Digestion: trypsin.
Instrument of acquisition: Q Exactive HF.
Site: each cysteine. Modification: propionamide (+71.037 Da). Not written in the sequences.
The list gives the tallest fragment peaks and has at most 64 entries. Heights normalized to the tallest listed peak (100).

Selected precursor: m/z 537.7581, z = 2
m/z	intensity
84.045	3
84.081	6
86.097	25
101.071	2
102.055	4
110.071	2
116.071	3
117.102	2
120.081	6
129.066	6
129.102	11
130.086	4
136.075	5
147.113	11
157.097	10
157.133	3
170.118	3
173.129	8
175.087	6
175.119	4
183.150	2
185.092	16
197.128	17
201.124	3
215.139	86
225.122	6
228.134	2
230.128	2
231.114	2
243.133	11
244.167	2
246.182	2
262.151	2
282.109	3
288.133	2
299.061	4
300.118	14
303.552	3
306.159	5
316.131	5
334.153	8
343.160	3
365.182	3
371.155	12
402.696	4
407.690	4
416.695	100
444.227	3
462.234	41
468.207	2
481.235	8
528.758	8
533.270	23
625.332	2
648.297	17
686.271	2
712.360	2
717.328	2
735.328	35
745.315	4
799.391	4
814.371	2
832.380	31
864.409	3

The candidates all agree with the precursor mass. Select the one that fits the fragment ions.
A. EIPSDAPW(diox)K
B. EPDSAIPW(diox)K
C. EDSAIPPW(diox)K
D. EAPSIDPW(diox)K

Select A (EIPSDAPW(diox)K). Matched fragment ions of the b and y series: 9 for A, 3 for B, 3 for C and 3 for D.

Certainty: 0.90
Assignments:
E-18 immonium 84.045
K-17 immonium 84.081
L/I immonium 86.097
a1 102.055
y1-18 129.102
y1-17 130.086
y1 147.113
int. PS-28 157.097
int. PS 185.092
a2 215.139
b2-18 225.122
b2 243.133
int. PSD-18 282.109
int. PW(diox)-28 288.133
int. PSD 300.118
int. PW(diox) 316.131
y2 365.182
int. PSDA 371.155
y7-18^2 407.690
y7^2 416.695
y3 462.234
int. PSDAP 468.207
precursor-18^2 528.758
y4 533.270
y5 648.297
y6 735.328
y7-18 814.371
y7 832.380